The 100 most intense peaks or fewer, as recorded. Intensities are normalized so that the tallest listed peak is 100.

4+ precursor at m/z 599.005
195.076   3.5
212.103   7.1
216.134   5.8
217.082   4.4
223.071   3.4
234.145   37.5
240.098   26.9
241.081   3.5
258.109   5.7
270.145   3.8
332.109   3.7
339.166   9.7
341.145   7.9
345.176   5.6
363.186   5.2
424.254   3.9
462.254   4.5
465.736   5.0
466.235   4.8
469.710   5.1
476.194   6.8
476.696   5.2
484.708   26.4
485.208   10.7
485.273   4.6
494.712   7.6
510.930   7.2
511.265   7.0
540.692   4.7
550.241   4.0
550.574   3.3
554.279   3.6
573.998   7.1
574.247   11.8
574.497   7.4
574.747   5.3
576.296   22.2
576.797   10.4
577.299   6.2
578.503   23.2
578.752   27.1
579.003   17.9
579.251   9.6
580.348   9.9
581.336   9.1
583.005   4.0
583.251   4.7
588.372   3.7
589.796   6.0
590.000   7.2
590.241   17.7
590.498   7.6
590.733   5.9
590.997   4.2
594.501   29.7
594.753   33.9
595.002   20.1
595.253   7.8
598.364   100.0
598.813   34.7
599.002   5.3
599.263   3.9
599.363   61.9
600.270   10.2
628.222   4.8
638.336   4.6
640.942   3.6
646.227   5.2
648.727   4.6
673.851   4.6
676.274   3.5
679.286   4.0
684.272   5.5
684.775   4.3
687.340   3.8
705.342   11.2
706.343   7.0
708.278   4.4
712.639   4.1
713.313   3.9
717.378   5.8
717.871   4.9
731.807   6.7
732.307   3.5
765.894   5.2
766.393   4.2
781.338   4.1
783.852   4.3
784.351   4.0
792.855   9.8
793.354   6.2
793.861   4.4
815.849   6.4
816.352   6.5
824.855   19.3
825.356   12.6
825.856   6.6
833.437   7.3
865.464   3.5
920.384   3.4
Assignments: y2 234.145, y3 363.186, y4 462.254, y5 576.296, y6 705.342, y7 833.437, y12++ 731.807, y13++ 781.338, y14++ 824.855, y14+++ 550.241, y15+++ 583.251, y19+++ 712.639, b2 258.109, b6 646.227, y2-H2O 216.134, y3-H2O 345.176, y6-H2O 687.340, y14-CH4SO++ 792.855, y14-H2O++ 815.849, b2-H2O 240.098, b2-NH3 241.081, b3-H2O 341.145, b6-H2O 628.222, prec-CH4SO++++ 583.005, prec-H2O++++ 594.501, prec-NH3++++ 594.753, prec++++ 599.002, TD internal 217.082, TDD internal 332.109, y14+++ 13C 550.574, y5 13C 577.299, prec-NH3++++ 13C 595.002, prec-NH3++++ 13C2 595.253, y6 13C 706.343, y12++ 13C 732.307, y14-CH4SO++ 13C 793.354, y14-CH4SO++ 13C2 793.861, y14-H2O++ 13C 816.352, y14++ 13C 825.356, y14++ 13C2 825.856
Best candidate: EQTDDGVSVEDTVM[+15.9949]KENVESK with a calcium ion in place of two protons (+37.947 Da) (unlocalised)
Estimated confidence: fairly confident, 90%
Neutral mass: 2391.991 Da

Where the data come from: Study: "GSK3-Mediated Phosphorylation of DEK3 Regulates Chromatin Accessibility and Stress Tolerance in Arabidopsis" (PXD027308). Derived from Arabidopsis thaliana. Sample conditions: material: seedling nuclei; time: 10 days old; genotype: DEK3 T313D-GFP (phospho-mimic); treatment: GFP immunoprecipitation; extract: anti-GFP pull-down of cross-linked nuclear extract. Proteins were digested with trypsin. Fragment spectra were generated by HCD and measured on Q Exactive.